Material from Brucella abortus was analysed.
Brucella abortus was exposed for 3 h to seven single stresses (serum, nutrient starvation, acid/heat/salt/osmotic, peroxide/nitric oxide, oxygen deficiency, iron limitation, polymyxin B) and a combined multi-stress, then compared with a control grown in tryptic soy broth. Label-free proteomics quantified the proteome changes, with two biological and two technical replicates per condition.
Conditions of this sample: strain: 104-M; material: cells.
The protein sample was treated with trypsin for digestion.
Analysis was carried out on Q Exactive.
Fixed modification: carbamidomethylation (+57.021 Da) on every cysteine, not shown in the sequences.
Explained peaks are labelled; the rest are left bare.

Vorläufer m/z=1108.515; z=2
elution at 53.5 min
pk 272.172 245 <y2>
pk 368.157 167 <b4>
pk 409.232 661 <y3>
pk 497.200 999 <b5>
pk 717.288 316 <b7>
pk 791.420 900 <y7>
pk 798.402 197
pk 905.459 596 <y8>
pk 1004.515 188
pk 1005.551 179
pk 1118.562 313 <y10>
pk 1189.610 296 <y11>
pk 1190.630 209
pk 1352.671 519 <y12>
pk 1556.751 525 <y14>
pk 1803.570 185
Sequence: (-17.03)-QAANEYGFYANVNPAVDHPR, probability 99%
Modifications: cyclisation to pyroglutamate on the N-terminus; Calculated mass: 2215.0083 Da; Bond coverage: 11 of 19; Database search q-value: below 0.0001; Source protein: Protein-methionine-sulfoxide reductase catalytic subunit MsrP (msrP, Q579K3); Residues: 255-274; Organism: Brucella abortus; Observed mass: 2215.015 Da